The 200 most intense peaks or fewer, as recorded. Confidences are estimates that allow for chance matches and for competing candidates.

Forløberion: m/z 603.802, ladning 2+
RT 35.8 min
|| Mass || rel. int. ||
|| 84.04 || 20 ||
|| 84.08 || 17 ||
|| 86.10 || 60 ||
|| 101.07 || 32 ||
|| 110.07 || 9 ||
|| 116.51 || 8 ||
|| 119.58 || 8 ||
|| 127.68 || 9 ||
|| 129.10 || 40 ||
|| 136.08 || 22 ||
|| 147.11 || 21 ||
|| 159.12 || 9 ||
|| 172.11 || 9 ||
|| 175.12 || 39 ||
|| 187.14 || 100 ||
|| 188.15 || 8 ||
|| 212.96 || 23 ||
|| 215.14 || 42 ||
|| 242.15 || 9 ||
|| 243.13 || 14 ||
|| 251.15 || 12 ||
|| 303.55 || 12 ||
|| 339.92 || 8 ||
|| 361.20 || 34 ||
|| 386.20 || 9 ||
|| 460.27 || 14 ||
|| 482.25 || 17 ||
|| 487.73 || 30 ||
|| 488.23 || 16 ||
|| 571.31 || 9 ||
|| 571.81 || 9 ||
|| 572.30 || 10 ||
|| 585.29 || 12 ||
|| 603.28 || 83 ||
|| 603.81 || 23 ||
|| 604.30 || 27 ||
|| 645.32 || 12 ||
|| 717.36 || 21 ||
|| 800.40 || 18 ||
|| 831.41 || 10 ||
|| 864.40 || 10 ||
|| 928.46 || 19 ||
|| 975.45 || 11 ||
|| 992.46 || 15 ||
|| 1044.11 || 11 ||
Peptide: TLQM(ox)EQVWR
Est. probability: 99%
Calculated monoisotopic mass: 1205.5863 Da
Cleavages seen: 6 of 8
Protein match: Lysosomal alpha-mannosidase (MAN2B1, Q29451)
Location: 233-241
Neutral mass: 1205.589 Da
Residues the ladder does not order: T1-L2, E5-Q6
Peak assignments:
84.04: imm(E-H2O)
86.10: imm(L/I)
101.07: imm(Q)
175.12: y1
187.14: a2
188.15: a2 iso1
215.14: b2
242.15: int. LQ
361.20: y2
460.27: y3
487.73: y7-H2O++
488.23: y7-H2O++ iso1
717.36: y5
800.40: y6-CH4SO
864.40: y6
928.46: y7-CH4SO
975.45: y7-NH3
992.46: y7

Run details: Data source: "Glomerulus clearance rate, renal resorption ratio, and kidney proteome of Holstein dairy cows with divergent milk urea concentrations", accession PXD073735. The material is from Bos taurus. Conditions of this sample: strain: German Holstein; material: kidney cortex and medulla; medium: total mixed ration, 15% crude protein. The peptides come from proteins digested with trypsin. The mass spectrometer used for acquisition was Q Exactive HF.